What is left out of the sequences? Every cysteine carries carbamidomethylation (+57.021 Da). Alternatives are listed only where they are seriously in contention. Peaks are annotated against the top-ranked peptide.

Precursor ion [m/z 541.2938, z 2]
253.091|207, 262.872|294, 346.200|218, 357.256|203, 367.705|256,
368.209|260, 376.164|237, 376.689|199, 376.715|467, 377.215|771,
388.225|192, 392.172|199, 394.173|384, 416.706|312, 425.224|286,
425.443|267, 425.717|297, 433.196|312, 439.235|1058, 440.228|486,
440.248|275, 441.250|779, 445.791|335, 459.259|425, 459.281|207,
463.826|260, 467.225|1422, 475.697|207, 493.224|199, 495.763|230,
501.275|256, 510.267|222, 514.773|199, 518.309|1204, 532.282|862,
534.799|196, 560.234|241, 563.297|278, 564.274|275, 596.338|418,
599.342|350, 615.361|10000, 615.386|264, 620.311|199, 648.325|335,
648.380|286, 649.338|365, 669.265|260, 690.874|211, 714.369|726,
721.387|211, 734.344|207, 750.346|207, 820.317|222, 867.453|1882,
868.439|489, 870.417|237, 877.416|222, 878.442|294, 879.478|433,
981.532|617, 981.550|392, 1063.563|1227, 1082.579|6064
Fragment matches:
y6^2+: 376.715
y7-H2O^2+: 425.224
y7-NH3^2+: 425.717
int(PPVF): 441.250
b4: 467.225
y4: 518.309
prec-H2O^2+: 532.282
b5: 564.274
y5: 615.361
y7: 867.453
Sequence: TLDHPPVFR
Assignment confidence: 0.98
Other candidates: none close
Chemical formula: C50H76N14O13; Monoisotopic mass: 1080.5716 Da; Backbone bonds with an ion: 4 of 8; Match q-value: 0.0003; From protein: RNA-binding protein ProXp-ala (CCNA_00110, A0A0H3C2S2); Taxon: Caulobacter vibrioides; Order not fixed by the main ion series: T1-L2, P6-R9

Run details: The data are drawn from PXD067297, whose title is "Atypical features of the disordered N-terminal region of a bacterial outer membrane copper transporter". Sample: Caulobacter vibrioides NA1000. The peptides result from digestion with trypsin. Instrument = timsTOF Pro.